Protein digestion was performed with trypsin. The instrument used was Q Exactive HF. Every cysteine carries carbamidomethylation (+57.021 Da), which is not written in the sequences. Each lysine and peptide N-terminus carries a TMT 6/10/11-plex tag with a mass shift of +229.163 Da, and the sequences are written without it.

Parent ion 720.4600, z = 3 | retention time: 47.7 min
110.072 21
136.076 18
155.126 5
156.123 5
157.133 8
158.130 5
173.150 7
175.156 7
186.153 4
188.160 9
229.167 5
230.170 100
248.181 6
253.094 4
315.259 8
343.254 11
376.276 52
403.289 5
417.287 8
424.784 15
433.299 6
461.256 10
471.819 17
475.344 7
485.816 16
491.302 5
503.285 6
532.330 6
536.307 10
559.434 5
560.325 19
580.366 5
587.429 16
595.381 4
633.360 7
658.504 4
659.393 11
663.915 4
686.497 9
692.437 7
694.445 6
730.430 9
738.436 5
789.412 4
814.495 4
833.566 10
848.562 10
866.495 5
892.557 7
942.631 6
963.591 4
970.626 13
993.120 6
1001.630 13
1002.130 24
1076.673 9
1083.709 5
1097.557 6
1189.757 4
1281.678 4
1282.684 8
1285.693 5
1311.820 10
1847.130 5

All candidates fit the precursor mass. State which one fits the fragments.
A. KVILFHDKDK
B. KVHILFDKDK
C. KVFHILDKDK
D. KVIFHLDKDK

Candidate C: KVFHILDKDK.

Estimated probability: 90%
Annotated peaks: 110.072 = imm. H, 230.170 = whole tag, 376.276 = y1, 417.287 = b3 2+, 424.784 = y3 2+, 485.816 = b4 2+, 491.302 = y2, 559.434 = a1, 587.429 = b1, 595.381 = y6 2+, 658.504 = a2, 663.915 = y7 2+, 686.497 = b2, 833.566 = b3, 848.562 = y3, 892.557 = b9 2+, 942.631 = a4, 963.591 = y4, 970.626 = b4, 1076.673 = y5, 1083.709 = b5, 1189.757 = y6, 1311.820 = b7
Likely also present: GSSVVAYEGQSWHDYCFHCK [z=4] - 461.256 = b3, 536.307 = y2, 560.325 = b4, 659.393 = b5, 730.430 = b6